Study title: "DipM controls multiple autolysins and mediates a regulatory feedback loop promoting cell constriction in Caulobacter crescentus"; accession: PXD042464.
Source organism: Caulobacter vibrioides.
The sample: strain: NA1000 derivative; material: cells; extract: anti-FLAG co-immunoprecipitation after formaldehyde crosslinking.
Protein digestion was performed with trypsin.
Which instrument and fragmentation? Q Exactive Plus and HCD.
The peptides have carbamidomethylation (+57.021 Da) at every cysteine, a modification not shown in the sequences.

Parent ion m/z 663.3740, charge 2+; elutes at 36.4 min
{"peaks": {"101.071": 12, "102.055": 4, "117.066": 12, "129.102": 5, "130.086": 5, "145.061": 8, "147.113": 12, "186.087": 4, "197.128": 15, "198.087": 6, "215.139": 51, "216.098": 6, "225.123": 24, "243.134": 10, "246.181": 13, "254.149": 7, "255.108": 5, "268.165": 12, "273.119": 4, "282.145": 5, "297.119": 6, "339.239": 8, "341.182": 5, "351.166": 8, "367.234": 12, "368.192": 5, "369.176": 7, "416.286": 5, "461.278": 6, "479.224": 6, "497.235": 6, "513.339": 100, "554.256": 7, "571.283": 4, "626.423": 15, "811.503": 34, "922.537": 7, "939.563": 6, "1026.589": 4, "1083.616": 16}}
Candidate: ELGSQGQIPGLVK
Confidence in the match: confident
Formula: C58H100N16O19 | Calculated monoisotopic mass: 1324.7351 Da | Explained intensity: 86% | Protein's organism: Caulobacter vibrioides | Order not shown by the fragments: E1-L2, G6-Q7, G10-L11
Ions assigned: 101.071 -> imm. Q; 102.055 -> a1; 117.066 -> internal GS-CO; 129.102 -> y1-H2O; 130.086 -> y1-NH3; 145.061 -> internal GS; 147.113 -> y1; 186.087 -> internal QG; 198.087 -> internal SQ-H2O; 215.139 -> a2; 216.098 -> internal SQ; 225.123 -> b2-H2O; 243.134 -> b2; 246.181 -> y2; 255.108 -> internal GSQ-H2O; 268.165 -> internal IPG; 273.119 -> internal GSQ; 282.145 -> b3-H2O; 367.234 -> internal PGLV; 369.176 -> b4-H2O; 416.286 -> y4; 497.235 -> b5-H2O; 513.339 -> y5; 554.256 -> b6-H2O; 626.423 -> y6; 811.503 -> y8; 922.537 -> y9-NH3; 939.563 -> y9; 1026.589 -> y10; 1083.616 -> y11